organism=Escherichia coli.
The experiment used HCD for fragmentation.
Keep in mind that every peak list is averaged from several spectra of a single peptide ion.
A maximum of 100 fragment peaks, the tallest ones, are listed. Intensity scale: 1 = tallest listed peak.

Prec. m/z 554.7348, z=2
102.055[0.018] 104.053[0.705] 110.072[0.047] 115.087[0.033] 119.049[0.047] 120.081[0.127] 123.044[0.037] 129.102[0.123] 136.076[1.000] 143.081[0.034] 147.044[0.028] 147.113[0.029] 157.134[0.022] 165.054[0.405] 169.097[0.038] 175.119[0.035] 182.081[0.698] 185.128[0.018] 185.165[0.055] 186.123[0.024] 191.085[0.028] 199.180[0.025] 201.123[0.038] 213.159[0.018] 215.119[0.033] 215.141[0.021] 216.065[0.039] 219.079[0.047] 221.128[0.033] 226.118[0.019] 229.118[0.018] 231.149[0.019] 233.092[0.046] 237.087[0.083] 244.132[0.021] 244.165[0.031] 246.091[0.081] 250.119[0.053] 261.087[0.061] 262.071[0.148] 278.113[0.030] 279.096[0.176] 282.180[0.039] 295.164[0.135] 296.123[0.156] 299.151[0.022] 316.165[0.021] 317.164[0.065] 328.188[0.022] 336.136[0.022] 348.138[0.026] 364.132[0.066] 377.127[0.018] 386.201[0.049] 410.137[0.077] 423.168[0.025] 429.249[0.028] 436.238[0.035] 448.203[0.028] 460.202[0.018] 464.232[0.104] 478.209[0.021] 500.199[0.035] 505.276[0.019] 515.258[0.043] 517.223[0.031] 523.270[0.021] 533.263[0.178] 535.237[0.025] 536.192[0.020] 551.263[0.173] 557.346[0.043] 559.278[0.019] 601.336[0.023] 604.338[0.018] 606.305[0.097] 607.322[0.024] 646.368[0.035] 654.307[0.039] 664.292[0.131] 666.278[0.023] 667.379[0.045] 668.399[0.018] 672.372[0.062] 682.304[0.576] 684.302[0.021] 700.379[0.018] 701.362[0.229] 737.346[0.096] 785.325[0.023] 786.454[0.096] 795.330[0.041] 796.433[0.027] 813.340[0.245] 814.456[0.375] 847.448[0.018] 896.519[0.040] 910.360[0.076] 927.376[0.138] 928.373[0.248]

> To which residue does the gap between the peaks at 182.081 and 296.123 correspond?
Gap: 114.042 | Match: asparagine (N) | Residue mass: 114.043

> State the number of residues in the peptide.
9 residues long.

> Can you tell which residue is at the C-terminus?
Tyrosine, written Y.

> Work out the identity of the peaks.
104.053,M immonium
120.081,F immonium
136.076,Y immonium
169.097,b2-NH3
182.081,y1
186.123,b2
191.085,internal SM-CO
219.079,internal SM
246.091,internal MN
278.113,y2-H2O
279.096,y2-NH3
296.123,y2
299.151,b3-H2O
317.164,b3
336.136,internal GMF
377.127,internal MMN
410.137,y3-NH3
423.168,internal GMFS
436.238,a4
464.232,b4
523.270,a5
551.263,b5
654.307,a6
664.292,b6-H2O
682.304,b6
795.330,b7-H2O
813.340,b7
910.360,b8-NH3

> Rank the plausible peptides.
{"KGMFSMMNY": "99%"}

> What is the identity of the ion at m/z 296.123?
The signal at m/z 296.123 corresponds to y2, namely the last 2 residues (NY), charge 1+.

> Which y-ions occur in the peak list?
y1 and y2.

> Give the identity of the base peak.
Ion: Y immonium. m/z: 136.076. Corresponds to the immonium ion of tyrosine.